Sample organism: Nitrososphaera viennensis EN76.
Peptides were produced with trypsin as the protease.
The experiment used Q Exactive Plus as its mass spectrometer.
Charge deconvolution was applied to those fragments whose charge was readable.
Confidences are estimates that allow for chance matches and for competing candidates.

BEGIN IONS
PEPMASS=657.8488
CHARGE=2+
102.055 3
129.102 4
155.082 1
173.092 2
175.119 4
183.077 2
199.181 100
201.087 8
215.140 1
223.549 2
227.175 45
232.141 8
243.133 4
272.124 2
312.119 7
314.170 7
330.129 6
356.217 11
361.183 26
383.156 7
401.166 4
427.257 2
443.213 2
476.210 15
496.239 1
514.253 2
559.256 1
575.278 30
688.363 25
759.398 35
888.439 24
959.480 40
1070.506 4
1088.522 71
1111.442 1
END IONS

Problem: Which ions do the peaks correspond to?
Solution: 175.119 (y1) | 232.141 (y2) | 361.183 (y3) | 476.210 (y4) | 575.278 (y5) | 688.363 (y6) | 759.398 (y7) | 888.439 (y8) | 959.480 (y9) | 1088.522 (y10) | 227.175 (b2) | 356.217 (b3) | 427.257 (b4) | 1070.506 (y10-H2O) | 199.181 (a2) | 173.092 (int(EA-CO)) | 183.077 (int(EA-H2O)) | 201.087 (int(EA)) | 215.140 (int(IE-CO)) | 243.133 (int(IE)) | 272.124 (int(AEA)) | 312.119 (int(EAE-H2O)) | 314.170 (int(IEA)) | 330.129 (int(EAE)) | 401.166 (int(EAEA)) | 443.213 (int(IEAE)) | 102.055 (imm(E))

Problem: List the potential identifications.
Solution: LIEAEAIVDEGR [99%]

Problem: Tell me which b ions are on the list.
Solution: b2, b3 and b4.

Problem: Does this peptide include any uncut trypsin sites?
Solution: None present.

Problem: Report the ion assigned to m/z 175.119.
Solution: The signal at m/z 175.119 corresponds to y1, namely the last residue (R), charge 1+.

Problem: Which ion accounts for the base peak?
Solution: m/z 199.181 is due to a2, that is, the first 2 residues (LI), charge 1+, minus CO.